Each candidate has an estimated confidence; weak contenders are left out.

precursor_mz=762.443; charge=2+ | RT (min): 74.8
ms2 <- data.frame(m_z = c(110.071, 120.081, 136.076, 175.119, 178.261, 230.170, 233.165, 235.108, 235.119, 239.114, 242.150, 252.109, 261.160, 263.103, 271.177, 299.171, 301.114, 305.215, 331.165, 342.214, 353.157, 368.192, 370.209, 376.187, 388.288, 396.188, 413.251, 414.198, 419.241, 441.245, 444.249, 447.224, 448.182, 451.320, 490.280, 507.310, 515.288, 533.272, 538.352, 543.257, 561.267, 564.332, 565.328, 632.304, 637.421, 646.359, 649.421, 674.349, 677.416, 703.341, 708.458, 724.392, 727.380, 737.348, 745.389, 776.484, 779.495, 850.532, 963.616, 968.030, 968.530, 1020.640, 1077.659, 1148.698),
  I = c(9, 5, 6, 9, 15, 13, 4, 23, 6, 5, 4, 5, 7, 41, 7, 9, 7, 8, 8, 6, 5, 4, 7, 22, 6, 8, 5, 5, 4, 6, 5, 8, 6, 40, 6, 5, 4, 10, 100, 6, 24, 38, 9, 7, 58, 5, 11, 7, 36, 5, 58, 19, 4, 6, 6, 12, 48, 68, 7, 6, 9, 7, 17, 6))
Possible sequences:
  DFLAGGIAAAVSK(+304.21) - 0.99
PTMs: a TMTpro tag on K13
Cleavages seen: 11 of 12
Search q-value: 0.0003
From protein: ADP/ATP translocase 1 (Slc25a4, P48962)
Species: Mus musculus
Measured neutral mass: 1522.871 Da
Fragment ions:
- 120.08: immonium F
- 233.17: int FL-CO
- 235.11: a2
- 242.15: int LAG
- 261.16: int FL
- 263.10: b2
- 299.17: int LAGG
- 305.22: cleaved tag
- 376.19: b3
- 447.22: b4
- 451.32: y1
- 533.27: a6
- 538.35: y2
- 543.26: b6-H2O
- 561.27: b6
- 637.42: y3
- 646.36: a7
- 674.35: b7
- 708.46: y4
- 727.38: b8-H2O
- 745.39: b8
- 779.50: y5
- 850.53: y6
- 963.62: y7
- 1020.64: y8
- 1077.66: y9
- 1148.70: y10

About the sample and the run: The specimen is from Mus musculus. Experimental condition: material: heart. The peptides come from proteins digested with trypsin. Instrument: Orbitrap Fusion Lumos; fragmentation: HCD.